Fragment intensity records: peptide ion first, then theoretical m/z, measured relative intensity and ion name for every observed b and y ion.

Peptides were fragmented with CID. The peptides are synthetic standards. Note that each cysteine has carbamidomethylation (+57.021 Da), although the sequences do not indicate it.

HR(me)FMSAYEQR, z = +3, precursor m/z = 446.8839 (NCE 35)
154.5951 3 b2++
175.1190 8 y1
228.1293 21 b3++
293.6496 26 b4++
298.1454 26 y4++
303.1775 94 y2
308.1830 12 b2
333.6639 37 y5++
337.1656 44 b5++
372.6841 44 b6++
377.1799 7 y6++
432.2201 100 y3
442.7002 1 y7++
454.2158 25 b7++
455.2514 10 b3
516.2344 5 y8++
518.7371 72 b8++
582.7664 17 b9++
586.2919 15 b4
595.2834 80 y4
601.2928 22 y9++
666.3206 81 y5
673.3239 9 b5
744.3610 27 b6
753.3526 23 y6
884.3931 1 y7
907.4243 4 b7
1036.4669 1 b8

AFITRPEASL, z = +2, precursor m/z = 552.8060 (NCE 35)
219.1339 37 y2
290.1711 3 y3
332.1969 13 b3
387.2112 2 y7++
408.2242 2 b7++
419.2137 1 y4
433.2445 9 b4
443.7427 26 b8++
487.2587 58 b9++
516.2664 70 y5
517.2875 23 y9++
589.3456 67 b5
672.3675 21 y6
686.3984 2 b6
773.4152 76 y7
815.4410 10 b7
886.4993 100 y8
973.5101 25 b9

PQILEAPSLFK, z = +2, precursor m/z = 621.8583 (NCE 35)
226.1186 48 b2
294.1812 5 y2
339.2027 38 b3
407.2653 1 y3
452.2867 16 b4
573.3319 6 y10++
581.3293 17 b5
591.3501 28 y5
652.3665 12 b6
662.3872 36 y6
791.4298 48 y7
836.4512 1 b8
904.5139 80 y8
949.5353 5 b9
1017.5979 100 y9
1096.6038 4 b10
1145.6565 3 y10

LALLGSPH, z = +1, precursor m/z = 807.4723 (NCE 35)
253.1295 100 y2
298.2125 11 b3
340.1616 14 y3
397.1830 48 y4
411.2966 9 b4
468.3181 4 b5
510.2671 60 y5
555.3501 31 b6
623.3511 88 y6
652.4028 27 b7
694.3882 57 y7

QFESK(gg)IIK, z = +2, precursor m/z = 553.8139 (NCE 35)
260.1969 23 y2
276.1343 17 b2
351.7291 5 y5++
373.2809 31 y3
405.1768 13 b3
416.2504 16 y6++
424.2191 9 b6++
480.7611 10 b7++
489.7846 19 y7++
492.2089 8 b4
615.4188 20 y4
702.4509 64 y5
734.3468 2 b5
831.4935 100 y6
847.4308 12 b6
960.5149 36 b7
978.5618 7 y7